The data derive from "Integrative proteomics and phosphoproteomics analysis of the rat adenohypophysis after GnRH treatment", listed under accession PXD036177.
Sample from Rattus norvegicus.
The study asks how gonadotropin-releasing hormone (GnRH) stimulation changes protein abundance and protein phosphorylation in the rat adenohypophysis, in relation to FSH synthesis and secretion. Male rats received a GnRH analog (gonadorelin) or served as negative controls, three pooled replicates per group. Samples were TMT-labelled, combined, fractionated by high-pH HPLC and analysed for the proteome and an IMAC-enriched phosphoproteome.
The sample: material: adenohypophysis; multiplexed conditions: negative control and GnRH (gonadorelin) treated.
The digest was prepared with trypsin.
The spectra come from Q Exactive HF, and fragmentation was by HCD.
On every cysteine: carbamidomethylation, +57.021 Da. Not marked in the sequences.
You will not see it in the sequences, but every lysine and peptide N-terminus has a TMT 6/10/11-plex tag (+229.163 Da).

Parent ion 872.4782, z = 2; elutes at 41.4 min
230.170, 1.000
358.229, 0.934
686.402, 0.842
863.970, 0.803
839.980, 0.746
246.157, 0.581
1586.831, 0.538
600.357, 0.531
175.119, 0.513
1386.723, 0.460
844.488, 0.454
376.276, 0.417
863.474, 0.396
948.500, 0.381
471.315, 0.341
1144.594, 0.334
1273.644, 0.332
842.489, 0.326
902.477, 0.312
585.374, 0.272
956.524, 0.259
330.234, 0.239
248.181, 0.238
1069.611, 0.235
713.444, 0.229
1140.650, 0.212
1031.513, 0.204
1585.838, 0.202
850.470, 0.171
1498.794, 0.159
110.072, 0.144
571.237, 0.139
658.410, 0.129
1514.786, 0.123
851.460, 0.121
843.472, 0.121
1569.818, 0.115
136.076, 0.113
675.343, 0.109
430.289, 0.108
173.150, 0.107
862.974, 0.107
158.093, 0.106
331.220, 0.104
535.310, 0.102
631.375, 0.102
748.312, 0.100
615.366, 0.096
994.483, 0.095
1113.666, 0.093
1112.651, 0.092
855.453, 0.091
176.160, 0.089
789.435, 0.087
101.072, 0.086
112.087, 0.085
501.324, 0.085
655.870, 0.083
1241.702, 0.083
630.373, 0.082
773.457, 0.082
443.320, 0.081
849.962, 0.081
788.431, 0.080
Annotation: {"y1+ +R": 175.12, "y2+ +A": 246.16, "y6+": 675.34, "y7+ +L": 788.43, "y8+ +N": 902.48, "y9+ +E": 1031.51, "y10+ +L": 1144.59, "y11+ +E": 1273.64, "y12+ +L": 1386.72, "b1+ +Q": 358.23, "b2+ +L": 471.32, "b3+ +E": 600.36, "b4+ +L": 713.44, "b5+ +E": 842.49, "b6+ +N": 956.52, "b7+ +L": 1069.61, "b8+ +A": 1140.65, "b9+ +T": 1241.70, "b11+ +QE": 1498.79, "b12+ +A": 1569.82, "y1-NH3+": 158.09, "a1+": 330.23, "a2+": 443.32, "a8+": 1112.65, "p-H2O++": 863.47, "p-NH3++": 863.97, "Imm-Q": 101.07, "Imm-R-NH3": 112.09, "tag ion": 230.17}
Best hit: QLELENLATQEAR (confidence 0.99)
Modified residues: only the fixed ones; Molecular formula: C71[13C]4H127N20[15N]O26; Monoisotopic mass: 1742.9366 Da; Backbone bonds with an ion: 11 of 12; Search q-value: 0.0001; Organism: Rattus norvegicus; Order not shown by the fragments: Q10-E11